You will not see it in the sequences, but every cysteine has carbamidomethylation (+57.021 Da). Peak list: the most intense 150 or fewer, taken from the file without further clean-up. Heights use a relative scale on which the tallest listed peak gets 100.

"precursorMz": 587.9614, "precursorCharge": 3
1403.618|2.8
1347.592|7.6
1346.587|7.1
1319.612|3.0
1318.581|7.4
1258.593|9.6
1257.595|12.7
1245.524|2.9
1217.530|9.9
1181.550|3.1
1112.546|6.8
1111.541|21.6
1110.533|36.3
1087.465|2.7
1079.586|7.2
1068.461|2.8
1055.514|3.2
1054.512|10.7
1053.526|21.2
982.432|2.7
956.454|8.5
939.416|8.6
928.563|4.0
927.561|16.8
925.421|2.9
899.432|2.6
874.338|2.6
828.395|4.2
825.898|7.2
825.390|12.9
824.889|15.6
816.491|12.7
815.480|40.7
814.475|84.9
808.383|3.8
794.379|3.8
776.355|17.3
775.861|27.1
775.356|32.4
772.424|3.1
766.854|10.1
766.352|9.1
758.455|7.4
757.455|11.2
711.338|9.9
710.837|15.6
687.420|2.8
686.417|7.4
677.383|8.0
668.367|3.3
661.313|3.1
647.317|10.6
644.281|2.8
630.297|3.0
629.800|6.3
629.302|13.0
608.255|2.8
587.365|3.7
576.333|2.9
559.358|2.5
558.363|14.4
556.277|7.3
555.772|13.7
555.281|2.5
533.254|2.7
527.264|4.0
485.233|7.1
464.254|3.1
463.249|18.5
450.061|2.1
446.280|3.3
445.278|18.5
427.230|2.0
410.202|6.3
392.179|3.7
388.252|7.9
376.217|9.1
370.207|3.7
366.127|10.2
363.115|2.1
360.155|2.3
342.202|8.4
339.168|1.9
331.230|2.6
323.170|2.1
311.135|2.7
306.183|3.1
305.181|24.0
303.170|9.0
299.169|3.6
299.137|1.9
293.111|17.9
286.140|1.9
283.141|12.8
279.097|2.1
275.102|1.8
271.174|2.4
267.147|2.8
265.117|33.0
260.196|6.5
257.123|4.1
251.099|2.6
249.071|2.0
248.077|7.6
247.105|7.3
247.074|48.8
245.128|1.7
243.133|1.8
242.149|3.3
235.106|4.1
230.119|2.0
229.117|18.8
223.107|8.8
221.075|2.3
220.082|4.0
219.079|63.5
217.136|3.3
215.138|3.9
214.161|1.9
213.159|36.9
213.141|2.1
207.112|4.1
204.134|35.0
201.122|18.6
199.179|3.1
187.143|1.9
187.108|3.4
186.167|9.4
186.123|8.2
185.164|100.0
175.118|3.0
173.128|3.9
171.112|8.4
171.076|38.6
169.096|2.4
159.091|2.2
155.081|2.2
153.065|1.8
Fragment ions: 204.13: y2 +GK; 305.18: y3 +T; 376.22: y4 +A; 463.25: y5 +S; 576.33: y6 +I; 677.38: y7 +T; 828.40: y8 +E(+21.98); 899.43: y9 +A; 956.45: y10 +G; 1053.53: y11 +P; 527.26: y11(2+); 1110.53: y12 +G; 555.77: y12(2+); 1257.60: y13 +F; 629.30: y13(2+); 710.84: y14(2+) +Y; 775.36: y15(2+) +E; 824.89: y16(2+) +V; 213.16: b2 +IV; 342.20: b3 +E; 186.12: y2-18; 187.11: y2-17; 1403.62: y14-17; 766.35: y15-18(2+); 766.85: y15-17(2+); 185.16: a2; 283.14: internal GPGA; 392.18: internal VEY; 186.17: a2 isotope; 214.16: b2 isotope; 306.18: y3 isotope; 464.25: y5 isotope; 556.28: y12(2+) isotope; 629.80: y13(2+) isotope; 630.30: y13(2+) 2nd isotope; 711.34: y14(2+) isotope; 775.86: y15(2+) isotope; 825.39: y16(2+) isotope; 825.90: y16(2+) 2nd isotope; 1111.54: y12 isotope; 1112.55: y12 2nd isotope; 1258.59: y13 isotope
Shortlist:
1. IVEYFGPGAETISATGK, carrying a sodium ion in place of a proton (+21.982 Da) at an undetermined site (prob. 0.90)
Neutral mass: 1760.862 Da

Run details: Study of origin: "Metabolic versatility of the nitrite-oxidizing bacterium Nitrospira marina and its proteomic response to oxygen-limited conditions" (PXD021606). Material from Nitrospira marina Nb-295 was analysed. Sample details: strain: Nb-295; material: cells. The sample was digested using trypsin. Instrument used: Q Exactive.